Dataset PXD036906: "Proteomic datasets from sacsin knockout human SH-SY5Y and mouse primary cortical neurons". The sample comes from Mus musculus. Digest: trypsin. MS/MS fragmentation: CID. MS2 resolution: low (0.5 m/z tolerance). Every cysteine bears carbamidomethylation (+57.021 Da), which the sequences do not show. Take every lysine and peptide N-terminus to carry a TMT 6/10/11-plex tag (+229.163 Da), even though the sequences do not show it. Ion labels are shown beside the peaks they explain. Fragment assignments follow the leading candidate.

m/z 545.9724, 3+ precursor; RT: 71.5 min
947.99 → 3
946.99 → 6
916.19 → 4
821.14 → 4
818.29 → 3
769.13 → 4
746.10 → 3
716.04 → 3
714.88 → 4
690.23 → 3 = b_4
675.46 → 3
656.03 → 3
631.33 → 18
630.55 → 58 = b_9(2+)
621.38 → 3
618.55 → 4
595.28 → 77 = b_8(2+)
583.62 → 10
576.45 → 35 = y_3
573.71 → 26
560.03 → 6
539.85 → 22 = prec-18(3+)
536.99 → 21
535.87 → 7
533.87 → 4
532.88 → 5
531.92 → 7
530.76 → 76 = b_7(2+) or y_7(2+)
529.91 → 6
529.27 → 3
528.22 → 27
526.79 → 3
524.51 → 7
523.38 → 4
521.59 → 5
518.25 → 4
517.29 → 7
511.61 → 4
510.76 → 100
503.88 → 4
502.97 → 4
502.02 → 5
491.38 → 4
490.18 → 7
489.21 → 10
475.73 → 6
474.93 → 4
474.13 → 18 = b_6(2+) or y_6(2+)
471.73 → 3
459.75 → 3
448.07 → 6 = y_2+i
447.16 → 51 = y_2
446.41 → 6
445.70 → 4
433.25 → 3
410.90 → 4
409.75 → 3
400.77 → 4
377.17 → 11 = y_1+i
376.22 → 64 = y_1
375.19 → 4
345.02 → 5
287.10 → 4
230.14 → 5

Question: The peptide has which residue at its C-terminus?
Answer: K, lysine.

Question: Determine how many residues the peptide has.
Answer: Residues: 10.

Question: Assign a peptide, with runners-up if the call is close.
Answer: DTMLQELEAK (confident)